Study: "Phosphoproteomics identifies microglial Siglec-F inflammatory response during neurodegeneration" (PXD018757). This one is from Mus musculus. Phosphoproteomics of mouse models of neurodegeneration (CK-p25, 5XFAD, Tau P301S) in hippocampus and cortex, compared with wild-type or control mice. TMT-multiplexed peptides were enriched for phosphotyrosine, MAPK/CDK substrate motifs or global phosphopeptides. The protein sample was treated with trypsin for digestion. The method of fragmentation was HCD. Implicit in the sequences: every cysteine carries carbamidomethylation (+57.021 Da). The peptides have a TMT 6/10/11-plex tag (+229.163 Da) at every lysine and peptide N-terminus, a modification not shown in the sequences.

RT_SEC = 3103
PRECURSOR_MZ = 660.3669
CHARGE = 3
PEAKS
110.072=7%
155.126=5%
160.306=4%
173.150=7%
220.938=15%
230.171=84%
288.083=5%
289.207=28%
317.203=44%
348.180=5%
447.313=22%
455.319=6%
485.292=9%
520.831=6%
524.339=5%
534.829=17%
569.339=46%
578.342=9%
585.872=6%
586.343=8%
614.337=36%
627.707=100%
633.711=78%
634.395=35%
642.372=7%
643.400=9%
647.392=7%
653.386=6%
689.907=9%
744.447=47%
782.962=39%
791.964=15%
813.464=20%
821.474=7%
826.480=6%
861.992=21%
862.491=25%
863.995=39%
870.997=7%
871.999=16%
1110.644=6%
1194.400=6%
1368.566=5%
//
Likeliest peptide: SPAEPKS[+79.9663]PAEAK
Estimated confidence: 99%
Formula: C76[13C]12H147N17[15N]3O28P; Theoretical neutral mass: 1978.0745 Da; Share of listed intensity explained: 63%; Backbone bonds with an ion: 7 of 11; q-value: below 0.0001; Source protein: Neurofilament heavy polypeptide (Nefh, P19246); Species: Mus musculus; Precursor neutral mass: 1978.079 Da; Order not shown by the fragments: P2-A3, P5-K6, A9-E10, A11-K12
Fragment assignments: 627.707 -> p-H3PO4³⁺, 230.171 -> intact tag, 744.447 -> y5, 569.339 -> b7-H3PO4²⁺, 317.203 -> b1, 782.962 -> y11-H3PO4²⁺, 614.337 -> b4, 634.395 -> y8-H3PO4²⁺, 289.207 -> a1, 447.313 -> y2, 813.464 -> y6-H3PO4, 534.829 -> b6²⁺, 485.292 -> b3, 586.343 -> a4, 647.392 -> y4, 653.386 -> b9-H3PO4²⁺, 585.872 -> y7-H3PO4²⁺, 455.319 -> int. PK